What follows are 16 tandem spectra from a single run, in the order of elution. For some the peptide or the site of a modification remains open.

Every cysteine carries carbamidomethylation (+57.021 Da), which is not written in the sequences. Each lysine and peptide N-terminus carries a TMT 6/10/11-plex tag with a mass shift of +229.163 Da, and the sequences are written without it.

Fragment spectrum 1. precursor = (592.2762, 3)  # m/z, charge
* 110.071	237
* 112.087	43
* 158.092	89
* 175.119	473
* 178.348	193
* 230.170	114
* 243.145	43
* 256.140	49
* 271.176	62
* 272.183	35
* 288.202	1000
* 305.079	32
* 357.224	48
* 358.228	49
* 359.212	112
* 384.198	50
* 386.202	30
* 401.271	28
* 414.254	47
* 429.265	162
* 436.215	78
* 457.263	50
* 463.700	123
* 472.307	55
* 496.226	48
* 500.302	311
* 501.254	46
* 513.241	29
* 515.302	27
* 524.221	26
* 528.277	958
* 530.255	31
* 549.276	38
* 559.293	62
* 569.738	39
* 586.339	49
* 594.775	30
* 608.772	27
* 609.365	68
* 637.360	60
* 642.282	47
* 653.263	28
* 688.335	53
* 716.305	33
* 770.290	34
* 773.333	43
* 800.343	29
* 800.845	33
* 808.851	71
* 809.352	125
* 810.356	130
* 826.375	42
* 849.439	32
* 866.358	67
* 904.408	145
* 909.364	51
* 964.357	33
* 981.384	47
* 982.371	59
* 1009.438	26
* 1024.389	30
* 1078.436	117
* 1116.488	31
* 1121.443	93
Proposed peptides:
* GAAAHPDSEEQQQR with a sodium ion in place of a proton (+21.982 Da) (unlocalised) (fairly confident, 90%)
Interpreted peaks:
immonium H 110.07
immonium R-NH3 112.09
y1-NH3 158.09
y1 175.12
intact tag 230.17
b2 358.23
a3 401.27
b3 429.27
b7²⁺ 436.22
a4 472.31
b4 500.30
y4 559.29
y9²⁺ 569.74
b10²⁺ 608.77
a5 609.37
b5 637.36
y5 688.34
y7 904.41
y8-NH3 1024.39
y9-NH3 1121.44

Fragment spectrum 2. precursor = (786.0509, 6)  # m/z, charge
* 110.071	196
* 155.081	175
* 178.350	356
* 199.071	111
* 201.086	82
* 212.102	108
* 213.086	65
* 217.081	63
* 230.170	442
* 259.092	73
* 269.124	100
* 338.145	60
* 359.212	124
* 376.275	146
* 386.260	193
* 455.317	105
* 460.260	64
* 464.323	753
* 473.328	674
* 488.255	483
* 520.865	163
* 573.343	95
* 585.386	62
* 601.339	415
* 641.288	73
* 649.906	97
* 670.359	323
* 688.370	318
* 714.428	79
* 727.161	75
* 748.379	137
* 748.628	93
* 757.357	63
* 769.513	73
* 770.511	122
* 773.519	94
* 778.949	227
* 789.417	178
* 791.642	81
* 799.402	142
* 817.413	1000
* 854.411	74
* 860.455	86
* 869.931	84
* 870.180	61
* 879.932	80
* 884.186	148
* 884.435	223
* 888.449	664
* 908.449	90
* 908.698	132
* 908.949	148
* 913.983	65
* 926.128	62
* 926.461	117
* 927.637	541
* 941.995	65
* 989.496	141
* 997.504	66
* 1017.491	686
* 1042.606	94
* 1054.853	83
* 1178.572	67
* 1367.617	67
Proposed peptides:
* EEISEAEP[+15.9949]GGGSLGDGRPPEESAHEMMEEEEEIPKPK picked at isotope +1 (tentative, 50%)
* EEISEAEPGGGSLGDGRPPEESAHEM[+15.9949]MEEEEEIPKPK picked at isotope +1 (doubtful, 15%)
* EEISEAEPGGGSLGDGRPPEESAHEMM[+15.9949]EEEEEIPKPK picked at isotope +1 (doubtful, 10%)
* other (doubtful, 25%)
The peaks do not settle the modification site.
Interpreted peaks (top candidate):
immonium H 110.07
int(SE-H2O) 199.07
int(EA) 201.09
int(SE) 217.08
intact tag 230.17
int(EE) 259.09
int(AHE) 338.15
b1 359.21
y1 376.28
y2-H2O 455.32
a2 460.26
y4²⁺ 464.32
y2 473.33
b2 488.26
y5²⁺ 520.87
a3 573.34
y6²⁺ 585.39
b3 601.34
y7²⁺ 649.91
b4-H2O 670.36
b4 688.37
y8²⁺ 714.43
y9²⁺ 778.95
a5 789.42
b5-H2O 799.40
b5 817.41
a6 860.46
b6 888.45
y4 927.64
a7 989.50
b7 1017.49

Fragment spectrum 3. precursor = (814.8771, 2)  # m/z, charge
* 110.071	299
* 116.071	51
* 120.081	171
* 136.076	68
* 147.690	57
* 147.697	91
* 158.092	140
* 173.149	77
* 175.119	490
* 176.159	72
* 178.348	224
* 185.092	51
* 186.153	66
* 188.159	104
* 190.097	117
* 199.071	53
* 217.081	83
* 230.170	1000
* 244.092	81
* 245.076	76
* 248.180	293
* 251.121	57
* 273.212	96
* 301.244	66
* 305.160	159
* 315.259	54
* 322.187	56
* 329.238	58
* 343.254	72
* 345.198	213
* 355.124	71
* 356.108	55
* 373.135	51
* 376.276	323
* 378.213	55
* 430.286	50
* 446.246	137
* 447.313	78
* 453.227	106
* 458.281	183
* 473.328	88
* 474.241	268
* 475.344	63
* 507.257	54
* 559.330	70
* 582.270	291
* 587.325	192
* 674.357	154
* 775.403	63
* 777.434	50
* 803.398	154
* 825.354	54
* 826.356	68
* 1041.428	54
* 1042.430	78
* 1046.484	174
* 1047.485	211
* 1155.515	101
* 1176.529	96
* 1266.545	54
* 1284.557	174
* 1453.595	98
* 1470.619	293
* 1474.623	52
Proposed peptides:
* DELSEQDEMFR picked at isotope +1 (confident, 99%)
Matched intensity: 52%
From protein: V-set domain-containing T-cell activation inhibitor 1 (VTCN1, Q7Z7D3)
Location: 88-98
Taxon: Homo sapiens
Interpreted peaks:
immonium F 120.08
y1-NH3 158.09
y1 175.12
intact tag 230.17
y2-NH3 305.16
y2 322.19
b1 345.20
int(EQD-H2O) 355.12
int(EQD) 373.14
a2 446.25
y3 453.23
b2 474.24
a3 559.33
y4 582.27
b3 587.33
b4 674.36
a5 775.40
b5 803.40
y6 825.35
y6 M+1 826.36
y8 1041.43
y8 M+1 1042.43
b7 1046.48
b7 M+1 1047.49

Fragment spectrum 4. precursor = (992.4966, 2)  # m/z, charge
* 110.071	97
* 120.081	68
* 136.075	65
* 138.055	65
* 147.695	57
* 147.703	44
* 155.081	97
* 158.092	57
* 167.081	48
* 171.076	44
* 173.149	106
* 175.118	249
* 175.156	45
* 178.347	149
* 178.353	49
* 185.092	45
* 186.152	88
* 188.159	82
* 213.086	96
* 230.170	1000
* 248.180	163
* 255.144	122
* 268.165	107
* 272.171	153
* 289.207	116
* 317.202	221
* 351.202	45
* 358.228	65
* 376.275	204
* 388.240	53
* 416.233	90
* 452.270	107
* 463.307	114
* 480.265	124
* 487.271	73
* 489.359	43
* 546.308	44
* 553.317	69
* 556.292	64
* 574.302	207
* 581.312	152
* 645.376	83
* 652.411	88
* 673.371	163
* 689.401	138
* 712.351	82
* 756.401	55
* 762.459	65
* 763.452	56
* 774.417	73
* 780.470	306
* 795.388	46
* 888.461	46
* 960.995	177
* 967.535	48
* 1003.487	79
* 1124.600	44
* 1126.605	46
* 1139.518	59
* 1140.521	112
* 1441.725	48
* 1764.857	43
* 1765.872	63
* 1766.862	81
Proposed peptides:
* SYTMM[+15.9949]GTADQPGLIPR picked at isotope +1 (fairly confident, 95%)
Matched intensity: 48%
Interpreted peaks:
immonium Y 136.08
y1-NH3 158.09
y1 175.12
intact tag 230.17
y2-NH3 255.14
int(PGL) 268.17
y2 272.17
a1 289.21
b1 317.20
a2 452.27
b2 480.27
a3 553.32
b3 581.31
y6 652.41
b4 712.35
y7 780.47
b5-CH4SO 795.39
y11 1124.60
b9-CH4SO 1139.52
b9-CH4SO M+1 1140.52

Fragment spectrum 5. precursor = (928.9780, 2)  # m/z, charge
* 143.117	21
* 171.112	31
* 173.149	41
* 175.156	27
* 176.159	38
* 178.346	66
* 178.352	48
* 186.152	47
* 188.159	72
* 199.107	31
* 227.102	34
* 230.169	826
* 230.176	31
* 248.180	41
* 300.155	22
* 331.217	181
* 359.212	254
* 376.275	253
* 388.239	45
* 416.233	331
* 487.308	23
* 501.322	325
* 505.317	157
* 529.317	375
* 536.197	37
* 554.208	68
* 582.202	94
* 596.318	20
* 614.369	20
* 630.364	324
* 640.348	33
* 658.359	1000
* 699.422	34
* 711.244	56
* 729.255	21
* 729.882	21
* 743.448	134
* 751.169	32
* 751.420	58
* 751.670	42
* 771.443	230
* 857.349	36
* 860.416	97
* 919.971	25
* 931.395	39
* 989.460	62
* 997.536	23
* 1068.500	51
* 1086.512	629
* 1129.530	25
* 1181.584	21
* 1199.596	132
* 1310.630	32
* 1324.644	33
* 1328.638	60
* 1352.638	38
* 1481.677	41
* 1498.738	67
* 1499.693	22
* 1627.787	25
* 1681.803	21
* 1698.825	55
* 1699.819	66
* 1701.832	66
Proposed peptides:
* EGLELPED[-18.0106]EEEK (leaning, 80%)
* EGLELPEDE[-18.0106]EEK (doubtful, 5%)
* EGLELPEDEE[-18.0106]EK (doubtful, 5%)
The peaks do not settle the modification site.
Interpreted peaks (top candidate):
int(GL-CO) 143.12
int(GL) 171.11
int(PE-CO) 199.11
int(PE) 227.10
intact tag 230.17
int(GLE) 300.16
a1 331.22
b1 359.21
y1 376.28
a2 388.24
b2 416.23
y2-H2O 487.31
a3 501.32
y2 505.32
b3 529.32
int(PED[-18.0106]EE) 582.20
a4 630.36
b4-H2O 640.35
b4 658.36
int(PED[-18.0106]EEE) 711.24
a5 743.45
b5 771.44
y5 860.42
precursor-H2O²⁺ 919.97
y6 989.46
b7 997.54
y7-H2O 1068.50
y7 1086.51
y8-H2O 1181.58
y8 1199.60
y9-H2O 1310.63
a10 1324.64
y9 1328.64
b10 1352.64
b11 1481.68
y11 1498.74

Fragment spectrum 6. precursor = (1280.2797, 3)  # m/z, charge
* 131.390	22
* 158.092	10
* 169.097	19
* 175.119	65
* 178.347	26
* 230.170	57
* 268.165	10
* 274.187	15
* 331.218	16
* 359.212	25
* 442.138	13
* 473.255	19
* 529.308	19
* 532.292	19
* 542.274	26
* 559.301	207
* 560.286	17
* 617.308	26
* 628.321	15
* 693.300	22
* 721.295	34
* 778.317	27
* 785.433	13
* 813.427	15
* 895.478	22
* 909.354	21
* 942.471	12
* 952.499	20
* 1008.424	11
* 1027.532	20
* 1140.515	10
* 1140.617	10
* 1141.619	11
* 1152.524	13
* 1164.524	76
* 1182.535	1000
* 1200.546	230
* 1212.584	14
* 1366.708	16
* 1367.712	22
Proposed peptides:
* ENSGPVENGVSDQEGEEQAREPELPCGLAPAVSR picked at isotope +2 (fairly confident, 85%)
* other (doubtful, 15%)
Matched intensity: 19%
From protein: Gem-associated protein 5 (GEMIN5, Q8TEQ6)
Location: 768-801
Taxon: Homo sapiens
Interpreted peaks:
y1-NH3 158.09
y1 175.12
intact tag 230.17
a1 331.22
b1 359.21
b2 473.26
y5 529.31
a3 532.29
b3-H2O 542.27
b3 560.29
b4 617.31
a6 785.43
b6 813.43
b7 942.47
y10 1027.53
y11 1140.62
y11 M+1 1141.62
y13 1366.71
y13 M+1 1367.71

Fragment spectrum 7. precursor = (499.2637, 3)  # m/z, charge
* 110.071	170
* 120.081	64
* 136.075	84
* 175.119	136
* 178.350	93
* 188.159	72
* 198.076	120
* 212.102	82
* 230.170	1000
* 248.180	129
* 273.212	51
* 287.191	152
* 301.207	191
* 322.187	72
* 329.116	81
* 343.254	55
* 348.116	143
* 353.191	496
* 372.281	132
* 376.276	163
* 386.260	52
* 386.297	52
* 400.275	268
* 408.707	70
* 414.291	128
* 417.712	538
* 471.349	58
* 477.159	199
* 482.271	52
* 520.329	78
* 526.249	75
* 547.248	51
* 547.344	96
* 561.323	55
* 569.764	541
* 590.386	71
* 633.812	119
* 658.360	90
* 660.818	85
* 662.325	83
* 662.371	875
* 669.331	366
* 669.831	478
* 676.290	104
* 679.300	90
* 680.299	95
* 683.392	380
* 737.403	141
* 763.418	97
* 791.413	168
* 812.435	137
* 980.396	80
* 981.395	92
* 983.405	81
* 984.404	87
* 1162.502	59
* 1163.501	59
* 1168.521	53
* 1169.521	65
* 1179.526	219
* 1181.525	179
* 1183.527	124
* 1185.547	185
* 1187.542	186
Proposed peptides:
* GLFDEYGSK + a sodium ion in place of a proton (+21.982 Da) (site open) (fairly confident, 90%)
Interpreted peaks:
immonium F 120.08
immonium Y 136.08
intact tag 230.17
b1 287.19
a2 372.28
y1 376.28
b2 400.28
y5-H2O²⁺ 408.71
y5²⁺ 417.71
y3 520.33
b3 547.34
b4 662.37
y4 683.39

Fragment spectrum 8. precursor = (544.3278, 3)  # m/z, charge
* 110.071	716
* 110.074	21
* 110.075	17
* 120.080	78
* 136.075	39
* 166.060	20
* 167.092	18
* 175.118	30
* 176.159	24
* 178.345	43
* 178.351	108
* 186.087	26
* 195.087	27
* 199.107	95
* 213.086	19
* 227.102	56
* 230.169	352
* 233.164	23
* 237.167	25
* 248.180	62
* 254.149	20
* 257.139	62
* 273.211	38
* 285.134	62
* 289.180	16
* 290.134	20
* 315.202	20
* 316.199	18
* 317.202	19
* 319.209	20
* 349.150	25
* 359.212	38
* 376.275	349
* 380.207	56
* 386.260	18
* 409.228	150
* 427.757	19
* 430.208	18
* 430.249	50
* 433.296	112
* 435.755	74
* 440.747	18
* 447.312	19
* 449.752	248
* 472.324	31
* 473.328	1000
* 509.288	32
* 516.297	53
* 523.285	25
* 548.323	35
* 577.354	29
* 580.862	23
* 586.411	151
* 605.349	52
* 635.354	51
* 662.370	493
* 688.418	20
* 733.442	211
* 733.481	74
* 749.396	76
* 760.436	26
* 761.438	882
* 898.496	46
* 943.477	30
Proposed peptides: no confident match

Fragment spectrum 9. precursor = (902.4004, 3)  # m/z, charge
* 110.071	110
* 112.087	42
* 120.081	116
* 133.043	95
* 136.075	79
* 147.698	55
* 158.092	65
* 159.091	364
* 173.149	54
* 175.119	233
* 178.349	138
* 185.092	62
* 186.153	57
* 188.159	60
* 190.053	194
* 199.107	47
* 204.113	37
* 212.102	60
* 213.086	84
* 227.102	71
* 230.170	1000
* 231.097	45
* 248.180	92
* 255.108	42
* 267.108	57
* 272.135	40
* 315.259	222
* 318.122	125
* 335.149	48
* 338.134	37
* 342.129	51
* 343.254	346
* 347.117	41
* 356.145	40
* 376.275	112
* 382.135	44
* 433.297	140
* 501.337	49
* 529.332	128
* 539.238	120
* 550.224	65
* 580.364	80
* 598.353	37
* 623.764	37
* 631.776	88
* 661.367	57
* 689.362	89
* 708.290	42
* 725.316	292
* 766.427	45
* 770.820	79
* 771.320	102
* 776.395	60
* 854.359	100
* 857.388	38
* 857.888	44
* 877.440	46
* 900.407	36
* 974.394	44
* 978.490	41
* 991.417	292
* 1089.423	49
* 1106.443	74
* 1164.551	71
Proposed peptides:
* LWCSTTADYDRDHEWGFCR picked at isotope +1 (confident, 99%)
Matched intensity: 74%
From protein: Cation-independent mannose-6-phosphate receptor (IGF2R, P11717)
Location: 1925-1943
Taxon: Homo sapiens
Interpreted peaks:
immonium H 110.07
immonium R-NH3 112.09
immonium F 120.08
immonium C(cam) 133.04
immonium Y 136.08
y1-NH3 158.09
immonium W 159.09
y1 175.12
intact tag 230.17
int(HE) 267.11
int(DR) 272.14
a1 315.26
y2-NH3 318.12
y2 335.15
b1 343.25
int(WC) 347.12
int(DHE) 382.14
a2 501.34
b2 529.33
y4 539.24
int(DYDR) 550.22
y9²⁺ 631.78
a3 661.37
b3 689.36
y5-NH3 708.29
y5 725.32
y11²⁺ 770.82
y11²⁺ M+1 771.32
b4 776.40
y6 854.36
b12²⁺ 857.39
b12²⁺ M+1 857.89
b5 877.44
y7-NH3 974.39
b6 978.49
y7 991.42
y8-NH3 1089.42
y8 1106.44
b8 1164.55

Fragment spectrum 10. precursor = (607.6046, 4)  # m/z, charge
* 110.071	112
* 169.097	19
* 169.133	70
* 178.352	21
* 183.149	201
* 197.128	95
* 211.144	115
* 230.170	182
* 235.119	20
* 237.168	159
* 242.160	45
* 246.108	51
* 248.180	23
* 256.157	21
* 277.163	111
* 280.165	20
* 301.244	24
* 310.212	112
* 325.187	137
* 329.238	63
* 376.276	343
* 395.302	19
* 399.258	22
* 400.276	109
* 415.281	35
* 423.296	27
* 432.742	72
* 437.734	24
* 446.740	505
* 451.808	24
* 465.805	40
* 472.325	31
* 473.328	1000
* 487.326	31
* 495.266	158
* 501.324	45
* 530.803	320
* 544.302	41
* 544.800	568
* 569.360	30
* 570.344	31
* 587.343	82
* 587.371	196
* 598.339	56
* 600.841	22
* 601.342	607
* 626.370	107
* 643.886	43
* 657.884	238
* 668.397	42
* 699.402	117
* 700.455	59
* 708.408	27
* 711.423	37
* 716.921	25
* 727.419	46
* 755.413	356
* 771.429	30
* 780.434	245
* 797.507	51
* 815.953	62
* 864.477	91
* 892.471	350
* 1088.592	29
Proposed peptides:
* VAPEEHPILLTEAPLNPK picked at isotope +1 (confident, 99%)
Matched intensity: 56%
Interpreted peaks:
immonium H 110.07
int(AP) 169.10
int(PI-CO) 183.15
int(PI) 211.14
intact tag 230.17
int(HP) 235.12
y2²⁺ 237.17
a1 301.24
int(PLN) 325.19
b1 329.24
y1 376.28
y5²⁺ 399.26
b2 400.28
b6-H2O²⁺ 437.73
b6²⁺ 446.74
y2 473.33
b7²⁺ 495.27
y3-H2O 569.36
y3-NH3 570.34
y3 587.37
b4 626.37
y4 700.46
a5 727.42
b5 755.41
y5 797.51
a6 864.48
b6 892.47

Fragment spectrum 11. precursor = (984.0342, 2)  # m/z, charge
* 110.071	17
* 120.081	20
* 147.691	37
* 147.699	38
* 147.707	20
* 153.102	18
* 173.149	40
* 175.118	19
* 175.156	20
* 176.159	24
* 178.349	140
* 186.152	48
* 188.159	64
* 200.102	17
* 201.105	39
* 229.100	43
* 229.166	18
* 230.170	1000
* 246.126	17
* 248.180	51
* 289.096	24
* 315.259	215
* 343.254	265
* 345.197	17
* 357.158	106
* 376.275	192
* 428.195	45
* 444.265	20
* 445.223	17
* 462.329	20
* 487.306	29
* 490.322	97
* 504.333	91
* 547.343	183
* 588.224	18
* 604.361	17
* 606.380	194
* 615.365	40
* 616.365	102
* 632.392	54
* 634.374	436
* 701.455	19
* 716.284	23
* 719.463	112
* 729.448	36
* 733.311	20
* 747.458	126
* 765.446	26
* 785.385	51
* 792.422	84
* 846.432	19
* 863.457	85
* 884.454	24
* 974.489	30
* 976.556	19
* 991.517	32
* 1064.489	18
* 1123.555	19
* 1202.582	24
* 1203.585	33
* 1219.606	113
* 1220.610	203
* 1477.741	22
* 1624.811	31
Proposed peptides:
* IFGSIPMQACQQK picked at isotope +1 (confident, 98%)
Matched intensity: 82%
From protein: Zinc finger CCHC domain-containing protein 8 (ZCCHC8, Q6NZY4)
Location: 384-396
Taxon: Homo sapiens
Interpreted peaks:
immonium F 120.08
int(QA) 200.10
int(PM-CO) 201.11
int(PM) 229.10
intact tag 230.17
int(CQ) 289.10
a1 315.26
b1 343.25
int(PMQ) 357.16
y1 376.28
int(PMQA) 428.20
a2 462.33
y2-NH3 487.31
b2 490.32
y2 504.33
b3 547.34
int(PMQAC) 588.22
a4 606.38
y3-NH3 615.37
b4-H2O 616.37
y3 632.39
b4 634.37
int(PMQACQ) 716.28
a5 719.46
b5-H2O 729.45
b5 747.46
y4 792.42
y5-NH3 846.43
y5 863.46
y6-NH3 974.49
y6 991.52
y8-NH3 1202.58
y8-NH3 M+1 1203.59
y8 1219.61
y8 M+1 1220.61

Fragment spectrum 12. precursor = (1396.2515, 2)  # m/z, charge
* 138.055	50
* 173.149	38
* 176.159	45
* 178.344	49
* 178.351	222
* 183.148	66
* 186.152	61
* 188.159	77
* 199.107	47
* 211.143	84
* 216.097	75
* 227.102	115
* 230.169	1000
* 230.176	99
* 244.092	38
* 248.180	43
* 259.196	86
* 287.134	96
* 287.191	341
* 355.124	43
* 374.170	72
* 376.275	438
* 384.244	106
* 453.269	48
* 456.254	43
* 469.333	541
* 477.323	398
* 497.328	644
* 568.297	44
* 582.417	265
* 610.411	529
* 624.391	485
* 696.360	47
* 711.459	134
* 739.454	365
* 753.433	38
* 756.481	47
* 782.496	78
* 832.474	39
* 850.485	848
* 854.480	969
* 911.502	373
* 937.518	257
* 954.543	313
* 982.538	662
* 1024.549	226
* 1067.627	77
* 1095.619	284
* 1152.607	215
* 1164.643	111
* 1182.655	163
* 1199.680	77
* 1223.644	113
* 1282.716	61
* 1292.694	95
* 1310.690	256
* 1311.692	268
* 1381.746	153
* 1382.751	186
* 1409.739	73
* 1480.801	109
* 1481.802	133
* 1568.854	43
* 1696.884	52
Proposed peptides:
* GPLLEDGALSQ[+0.9840]AVSAGASSPEFTK (leaning, 65%)
* GPLLEDGALSQAVSAGASSPEFTK picked at isotope +1 (doubtful, 25%)
The extra dalton could be deamidation or an isotope peak.
From protein: Protein FAM98A (FAM98A, Q8NCA5)
Location: 21-44
Taxon: Homo sapiens
Interpreted peaks (top candidate):
int(PL-CO) 183.15
int(PE-CO) 199.11
int(PL) 211.14
int(SAG) 216.10
int(PE) 227.10
intact tag 230.17
int(DGA) 244.09
a1 259.20
int(SAGA) 287.13
b1 287.19
int(PEF) 374.17
y1 376.28
b2 384.24
int(PLLE) 453.27
a3 469.33
y2 477.32
b3 497.33
int(PLLED) 568.30
a4 582.42
b4 610.41
y3 624.39
a5 711.46
b5 739.45
y4 753.43
y5-H2O 832.47
y5 850.49
b6 854.48
b7 911.50
y6 937.52
a8 954.54
b8 982.54
y7 1024.55
a9 1067.63
b9 1095.62
y9 1152.61
b10-H2O 1164.64
b10 1182.66
y10 1223.64
b11 1311.69
y12 1409.74
b13 1481.80
b16 1696.88

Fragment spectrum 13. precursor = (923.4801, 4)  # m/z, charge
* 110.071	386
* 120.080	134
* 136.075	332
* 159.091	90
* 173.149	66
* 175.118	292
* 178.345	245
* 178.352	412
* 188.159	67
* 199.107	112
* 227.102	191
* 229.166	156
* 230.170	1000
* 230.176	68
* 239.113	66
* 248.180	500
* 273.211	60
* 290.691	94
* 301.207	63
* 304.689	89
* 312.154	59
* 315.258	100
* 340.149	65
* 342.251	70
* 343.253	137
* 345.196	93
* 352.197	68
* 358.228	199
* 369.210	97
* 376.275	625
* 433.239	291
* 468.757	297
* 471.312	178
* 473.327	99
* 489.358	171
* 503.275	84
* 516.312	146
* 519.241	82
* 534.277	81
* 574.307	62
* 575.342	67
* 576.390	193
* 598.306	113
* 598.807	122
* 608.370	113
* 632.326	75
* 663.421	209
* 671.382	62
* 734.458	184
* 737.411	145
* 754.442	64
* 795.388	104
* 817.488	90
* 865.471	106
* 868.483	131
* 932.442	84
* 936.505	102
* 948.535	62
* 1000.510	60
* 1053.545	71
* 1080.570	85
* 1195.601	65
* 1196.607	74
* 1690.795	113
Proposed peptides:
* QLHEQAMQFGQLLTHLDTTQQMM[+15.9949]ASSLK picked at isotope +1 (tentative, 40%)
* QLHEQAMQFGQLLTHLDTTQQM[+15.9949]MASSLK picked at isotope +1 (tentative, 40%)
* other (doubtful, 20%)
The peaks do not settle the modification site.
From protein: Dynactin subunit 2 (Dctn2, Q99KJ8)
Location: 339-366
Taxon: Mus musculus
Interpreted peaks (top candidate):
immonium H 110.07
immonium F 120.08
intact tag 230.17
b3²⁺ 304.69
int(LTH) 352.20
b1 358.23
b4²⁺ 369.21
y1 376.28
b5²⁺ 433.24
b6²⁺ 468.76
b2 471.31
y2 489.36
b7²⁺ 534.28
y3 576.39
b8²⁺ 598.31
b8²⁺ M+1 598.81
b3 608.37
y4 663.42
y5 734.46
b4 737.41
b5 865.47
b6 936.51
y7-CH4SO 948.54
b8 1195.60
b8 M+1 1196.61

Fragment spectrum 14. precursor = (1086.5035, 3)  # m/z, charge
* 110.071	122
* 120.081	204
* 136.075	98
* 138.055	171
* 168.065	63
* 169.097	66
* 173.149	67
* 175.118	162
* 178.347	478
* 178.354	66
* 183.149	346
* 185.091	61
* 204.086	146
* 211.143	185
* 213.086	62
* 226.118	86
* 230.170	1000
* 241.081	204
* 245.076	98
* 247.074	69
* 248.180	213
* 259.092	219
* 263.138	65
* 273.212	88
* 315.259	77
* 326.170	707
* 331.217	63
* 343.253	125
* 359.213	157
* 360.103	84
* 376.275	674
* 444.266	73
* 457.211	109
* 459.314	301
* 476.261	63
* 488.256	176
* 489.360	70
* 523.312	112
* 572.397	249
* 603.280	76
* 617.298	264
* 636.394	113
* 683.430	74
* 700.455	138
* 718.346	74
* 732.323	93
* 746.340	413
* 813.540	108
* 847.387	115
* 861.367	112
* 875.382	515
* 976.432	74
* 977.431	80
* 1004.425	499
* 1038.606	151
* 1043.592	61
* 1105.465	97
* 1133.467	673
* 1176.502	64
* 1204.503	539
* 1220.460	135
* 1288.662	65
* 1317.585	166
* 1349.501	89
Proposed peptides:
* EEEEEEEALPLDMMDEDDLQLM[+15.9949]K picked at isotope +2 (confident, 98%)
Matched intensity: 63%
From protein: Nucleolar complex protein 3 homolog (NOC3L, Q8WTT2)
Location: 79-101
Taxon: Homo sapiens
Interpreted peaks:
intact tag 230.17
int(PLD) 326.17
a1 331.22
b1 359.21
int(DED) 360.10
y1 376.28
int(PLDM) 457.21
y2-CH4SO 459.31
b2 488.26
y2 523.31
y3-CH4SO 572.40
b3 617.30
y3 636.39
y4-CH4SO 700.46
a4 718.35
b4 746.34
y5-CH4SO 813.54
a5 847.39
b5 875.38
a6 976.43
a6 M+1 977.43
b6 1004.43
y7-CH4SO 1043.59
a7 1105.47
b7 1133.47
a8 1176.50
b8 1204.50
b9 1317.59

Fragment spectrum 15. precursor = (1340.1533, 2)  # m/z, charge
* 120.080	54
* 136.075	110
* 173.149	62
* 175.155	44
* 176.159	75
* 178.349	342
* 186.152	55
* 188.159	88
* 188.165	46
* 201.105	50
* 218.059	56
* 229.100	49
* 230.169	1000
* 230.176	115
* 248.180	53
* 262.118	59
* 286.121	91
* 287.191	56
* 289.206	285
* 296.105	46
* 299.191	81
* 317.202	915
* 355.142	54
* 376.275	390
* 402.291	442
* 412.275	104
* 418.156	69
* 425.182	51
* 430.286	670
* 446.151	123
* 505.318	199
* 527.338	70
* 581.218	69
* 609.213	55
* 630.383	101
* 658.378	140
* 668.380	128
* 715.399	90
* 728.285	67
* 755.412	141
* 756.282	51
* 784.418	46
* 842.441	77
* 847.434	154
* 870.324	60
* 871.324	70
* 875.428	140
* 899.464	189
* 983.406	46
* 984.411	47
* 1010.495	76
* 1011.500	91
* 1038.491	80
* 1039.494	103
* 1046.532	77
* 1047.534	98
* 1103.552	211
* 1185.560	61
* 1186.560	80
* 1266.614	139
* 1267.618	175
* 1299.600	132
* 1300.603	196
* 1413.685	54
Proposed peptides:
* SLPMGCYFNIYGFGSSYEK picked at isotope +1 (confident, 98%)
Matched intensity: 82%
From protein: von Willebrand factor A domain-containing protein 5A (Vwa5a, Q99KC8)
Location: 319-337
Taxon: Mus musculus
Interpreted peaks:
immonium F 120.08
immonium Y 136.08
int(PM-CO) 201.11
int(GC) 218.06
int(PM) 229.10
intact tag 230.17
int(FN) 262.12
int(PMG) 286.12
a1 289.21
b1 317.20
y1 376.28
a2 402.29
b2-H2O 412.28
int(YFN) 425.18
b2 430.29
int(PMGC) 446.15
y2 505.32
b3 527.34
int(PMGCY) 609.21
a4 630.38
b4 658.38
y3 668.38
b5 715.40
y4 755.41
int(PMGCYF) 756.28
y5 842.44
a6 847.43
b6 875.43
y6 899.46
a7 1010.50
a7 M+1 1011.50
b7 1038.49
b7 M+1 1039.49
y7 1046.53
y7 M+1 1047.53
y8 1103.55
b8 1185.56
b8 M+1 1186.56
y9 1266.61
y9 M+1 1267.62
b9 1299.60
b9 M+1 1300.60

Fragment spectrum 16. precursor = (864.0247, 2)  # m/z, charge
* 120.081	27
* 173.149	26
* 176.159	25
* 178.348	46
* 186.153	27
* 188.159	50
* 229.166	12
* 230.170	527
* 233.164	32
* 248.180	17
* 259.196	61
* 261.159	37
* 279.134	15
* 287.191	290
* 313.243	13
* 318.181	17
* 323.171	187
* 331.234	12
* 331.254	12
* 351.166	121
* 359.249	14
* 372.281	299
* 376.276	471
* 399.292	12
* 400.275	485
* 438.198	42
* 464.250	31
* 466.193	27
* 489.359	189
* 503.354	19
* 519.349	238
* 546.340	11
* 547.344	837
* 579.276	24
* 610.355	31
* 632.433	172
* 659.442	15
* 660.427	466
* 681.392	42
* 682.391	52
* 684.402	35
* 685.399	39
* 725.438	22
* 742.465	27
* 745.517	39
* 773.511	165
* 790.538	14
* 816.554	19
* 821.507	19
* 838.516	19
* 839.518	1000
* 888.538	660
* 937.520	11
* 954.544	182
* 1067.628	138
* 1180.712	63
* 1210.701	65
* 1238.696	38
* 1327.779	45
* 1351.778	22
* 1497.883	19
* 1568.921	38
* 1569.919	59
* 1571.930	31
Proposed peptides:
* GLFIIDPN[-17.0265]GVIK (leaning, 70%)
* other (doubtful, 30%)
Interpreted peaks:
immonium F 120.08
intact tag 230.17
int(LF-CO) 233.16
a1 259.20
int(LF) 261.16
b1 287.19
int(PN[-17.0265]GV) 351.17
y1-NH3 359.25
a2 372.28
y1 376.28
b2 400.28
int(PN[-17.0265]GVI) 464.25
y2 489.36
a3 519.35
b3 547.34
a4 632.43
b4 660.43
y5-NH3 725.44
y5 742.47
a5 745.52
b5 773.51
y6 839.52
b6 888.54
y7-NH3 937.52
y7 954.54
y8 1067.63
y9 1180.71
a10 1210.70
b10 1238.70
y10 1327.78
b11 1351.78

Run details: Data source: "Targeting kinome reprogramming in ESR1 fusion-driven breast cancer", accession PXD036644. Species in the dataset: Homo sapiens and Mus musculus. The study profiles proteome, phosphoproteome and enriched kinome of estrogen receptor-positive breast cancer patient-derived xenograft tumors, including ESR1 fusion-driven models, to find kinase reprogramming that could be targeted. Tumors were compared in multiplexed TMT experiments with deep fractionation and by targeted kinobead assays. Cryo-pulverized tumors lysed in 8M urea, LysC/trypsin digested, TMT11 labelled, high-pH RP fractionated (96 to 25 fractions); Fe-NTA phosphopeptide enrichment; Easy-nLC 1200 with Orbitrap Fusion Lumos, HCD. Protein digestion was performed with trypsin. The peptide ions were fragmented by HCD.